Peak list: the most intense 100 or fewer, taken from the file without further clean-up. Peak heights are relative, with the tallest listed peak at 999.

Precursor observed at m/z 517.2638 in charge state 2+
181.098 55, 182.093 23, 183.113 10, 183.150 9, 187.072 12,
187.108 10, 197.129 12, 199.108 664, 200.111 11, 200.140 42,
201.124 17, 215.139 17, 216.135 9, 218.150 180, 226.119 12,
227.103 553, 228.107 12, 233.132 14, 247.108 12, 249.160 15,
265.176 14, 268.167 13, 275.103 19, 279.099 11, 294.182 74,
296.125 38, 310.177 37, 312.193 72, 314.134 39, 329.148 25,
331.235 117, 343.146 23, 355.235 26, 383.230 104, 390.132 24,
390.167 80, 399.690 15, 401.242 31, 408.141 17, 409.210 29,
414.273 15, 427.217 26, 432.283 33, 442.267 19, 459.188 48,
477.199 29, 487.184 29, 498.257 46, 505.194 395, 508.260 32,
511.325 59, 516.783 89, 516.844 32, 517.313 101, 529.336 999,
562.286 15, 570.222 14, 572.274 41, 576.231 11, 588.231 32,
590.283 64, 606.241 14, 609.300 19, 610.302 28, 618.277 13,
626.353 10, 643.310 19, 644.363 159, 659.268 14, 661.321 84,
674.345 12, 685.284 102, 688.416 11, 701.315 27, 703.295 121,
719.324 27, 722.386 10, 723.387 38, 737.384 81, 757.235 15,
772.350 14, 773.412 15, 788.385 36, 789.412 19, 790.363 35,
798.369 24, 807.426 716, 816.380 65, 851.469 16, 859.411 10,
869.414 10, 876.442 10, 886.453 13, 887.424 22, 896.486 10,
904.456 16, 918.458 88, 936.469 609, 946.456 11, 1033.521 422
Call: PEYDPTLAK
Probability correct: 99%
Mods: none
Explained intensity: 80%
Backbone bonds with an ion: 8 of 8
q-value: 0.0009
Protein match: Urea amidolyase (DUR1,2, P32528)
Residues: 1009-1017
Protein's organism: Saccharomyces cerevisiae
Termini: one end was not made by the enzyme
Order not shown by the fragments: none
Fragment ions: TL-H2O internal at 197.13; a2 at 199.11; a2 isotope at 200.11; y2-H2O at 200.14; y2-NH3 at 201.12; TL internal at 215.14; y2 at 218.15; b2 at 227.10; b2 isotope at 228.11; YD internal at 279.10; PTL-H2O internal at 294.18; DPT-H2O internal at 296.13; PTL internal at 312.19; DPT internal at 314.13; y3 at 331.24; PTLA internal at 383.23; EYD-H2O internal at 390.13; b3 at 390.17; EYD internal at 408.14; y4-H2O at 414.27; DPTL internal at 427.22; y4 at 432.28; a4 at 477.20; b4-H2O at 487.18; b4 at 505.19; precursor-H2O 2+ at 508.26; y5-H2O at 511.33; y5 at 529.34; y6-H2O at 626.35; y6 at 644.36; b6-H2O at 685.28; b6 at 703.30; a7 at 788.39; y7-H2O at 789.41; b7-H2O at 798.37; y7 at 807.43; b7 at 816.38; b8-H2O at 869.41; b8 at 887.42; y8-H2O at 918.46; y8 at 936.47; precursor at 1033.52

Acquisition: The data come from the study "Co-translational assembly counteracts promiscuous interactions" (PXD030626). Taxon: Saccharomyces cerevisiae. The sample: material: affinity pull-down eluate. For digestion, trypsin was used. Measured on Orbitrap Fusion Lumos. Fragment peaks have been charge-reduced to 1+ wherever their charge could be determined.